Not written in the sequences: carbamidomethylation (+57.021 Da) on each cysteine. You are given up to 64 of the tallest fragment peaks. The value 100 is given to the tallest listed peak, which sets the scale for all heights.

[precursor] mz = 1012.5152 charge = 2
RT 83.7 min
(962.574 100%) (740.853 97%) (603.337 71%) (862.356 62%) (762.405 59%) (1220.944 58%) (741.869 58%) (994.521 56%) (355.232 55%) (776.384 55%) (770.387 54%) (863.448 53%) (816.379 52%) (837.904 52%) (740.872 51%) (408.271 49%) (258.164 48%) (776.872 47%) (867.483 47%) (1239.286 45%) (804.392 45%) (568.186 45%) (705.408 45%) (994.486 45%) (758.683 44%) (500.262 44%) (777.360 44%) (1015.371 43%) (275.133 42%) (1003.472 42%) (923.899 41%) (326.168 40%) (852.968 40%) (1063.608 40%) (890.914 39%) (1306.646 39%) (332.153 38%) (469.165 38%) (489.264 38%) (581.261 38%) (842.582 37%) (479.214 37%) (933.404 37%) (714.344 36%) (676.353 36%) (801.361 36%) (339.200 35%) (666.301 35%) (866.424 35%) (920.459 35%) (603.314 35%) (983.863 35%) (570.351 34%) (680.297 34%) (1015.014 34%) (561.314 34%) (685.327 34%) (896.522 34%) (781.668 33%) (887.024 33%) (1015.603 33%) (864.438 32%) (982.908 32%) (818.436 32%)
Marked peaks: 258.164: a2, 762.405: y7, 804.392: y16-H2O++, 863.448: b7, 920.459: b8
Best match: WVLYGLMGGGDINGPLFSK 0.60; else DPVHNRVTLELSNGSMVR 0.15

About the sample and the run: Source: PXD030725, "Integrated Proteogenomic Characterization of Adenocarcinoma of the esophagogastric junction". The sample was obtained from Homo sapiens. The sample: material: esophagogastric junction tissue. Proteins were cut into peptides with trypsin. Source instrument: autoflex.